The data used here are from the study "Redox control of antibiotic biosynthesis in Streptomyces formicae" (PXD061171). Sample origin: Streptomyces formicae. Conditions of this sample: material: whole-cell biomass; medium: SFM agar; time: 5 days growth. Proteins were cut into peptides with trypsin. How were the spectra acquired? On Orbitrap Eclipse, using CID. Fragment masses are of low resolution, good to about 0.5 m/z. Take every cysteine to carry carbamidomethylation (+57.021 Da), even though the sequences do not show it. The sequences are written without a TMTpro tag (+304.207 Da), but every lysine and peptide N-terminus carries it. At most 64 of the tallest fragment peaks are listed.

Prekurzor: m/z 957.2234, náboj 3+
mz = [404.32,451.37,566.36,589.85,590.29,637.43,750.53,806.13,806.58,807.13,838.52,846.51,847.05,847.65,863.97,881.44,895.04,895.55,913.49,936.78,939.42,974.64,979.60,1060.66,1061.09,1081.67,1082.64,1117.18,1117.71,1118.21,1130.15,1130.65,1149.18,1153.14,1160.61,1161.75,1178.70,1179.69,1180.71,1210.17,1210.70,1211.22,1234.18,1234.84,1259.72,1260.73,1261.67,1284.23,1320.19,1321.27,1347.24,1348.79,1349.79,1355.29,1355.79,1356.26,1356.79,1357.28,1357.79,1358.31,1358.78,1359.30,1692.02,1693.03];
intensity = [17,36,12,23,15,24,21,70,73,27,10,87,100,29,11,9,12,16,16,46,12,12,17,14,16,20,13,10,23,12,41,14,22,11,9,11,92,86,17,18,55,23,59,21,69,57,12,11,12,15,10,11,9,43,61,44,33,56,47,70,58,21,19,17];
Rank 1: VGITNGQGLDKPPAYLADK
Probability: 99%
Calculated mass: 2868.6531 Da; Precursor error: -1.6 ppm; Bonds covered: 11 of 18; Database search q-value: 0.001; Species: Streptomyces formicae; Order not fixed by the main ion series: G2-Q7, G8-L9, P13-A14
Peak assignments: 404.32 -> b1+, 451.37 -> y1+, 566.36 -> y2+, 589.85 -> y8++, 637.43 -> y3+, 750.53 -> y4+, 806.13 -> y9++, 846.51 -> b6+ or b11++, 863.97 -> y10++, 895.04 -> b12++, 913.49 -> y5+, 974.64 -> b7+, 1061.09 -> b15++, 1081.67 -> y7+, 1082.64 -> y7+ 13C, 1117.18 -> b16++, 1153.14 -> b17++, 1160.61 -> y8-H2O+, 1161.75 -> y8-NH3+, 1178.70 -> y8+, 1179.69 -> y8+ 13C, 1210.17 -> b18++, 1234.18 -> y18++, 1259.72 -> b10+, 1260.73 -> b10+ 13C, 1692.02 -> b11+, 1693.03 -> b11+ 13C